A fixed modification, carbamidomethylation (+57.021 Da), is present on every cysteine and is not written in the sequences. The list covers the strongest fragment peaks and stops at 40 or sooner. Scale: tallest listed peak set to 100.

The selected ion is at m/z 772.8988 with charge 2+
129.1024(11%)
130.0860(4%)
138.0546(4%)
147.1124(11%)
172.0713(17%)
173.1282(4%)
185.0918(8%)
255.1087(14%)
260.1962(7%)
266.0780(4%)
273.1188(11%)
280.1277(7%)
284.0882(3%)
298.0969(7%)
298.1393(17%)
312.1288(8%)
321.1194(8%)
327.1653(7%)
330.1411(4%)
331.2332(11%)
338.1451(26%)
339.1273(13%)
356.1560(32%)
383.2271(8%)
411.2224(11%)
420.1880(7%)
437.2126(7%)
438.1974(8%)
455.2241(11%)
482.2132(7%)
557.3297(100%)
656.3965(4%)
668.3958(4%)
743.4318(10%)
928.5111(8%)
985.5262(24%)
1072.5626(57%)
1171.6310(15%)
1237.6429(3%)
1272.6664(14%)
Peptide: NGTTVSGGQSVPEAIK
Confidence: 0.99
PTMs: none
Monoisotopic mass: 1543.7842 Da
Precursor error: -0.7 ppm
Bond coverage: 12 of 15
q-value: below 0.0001
Species: Nematostella vectensis
Annotated peaks: y5 557.3297; y11 1072.5626; b4-H2O 356.1560; y10 985.5262; b2 172.0713; int PEA 298.1393; y12 1171.6310; b3-H2O 255.1087; y13 1272.6664; b5-H2O 455.2241; y3 331.2332; y1-H2O 129.1024; int PEAI 411.2224; b3 273.1188; y1 147.1124; y7 743.4318; y9 928.5111; y2 260.1962; int PEA-H2O 280.1277; int SGGQ 330.1411; y6 656.3965; y1-NH3 130.0860

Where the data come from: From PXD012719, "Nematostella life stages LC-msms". Taxon: Nematostella vectensis. The proteins had been digested by trypsin. Instrument and fragmentation method: Q Exactive, HCD.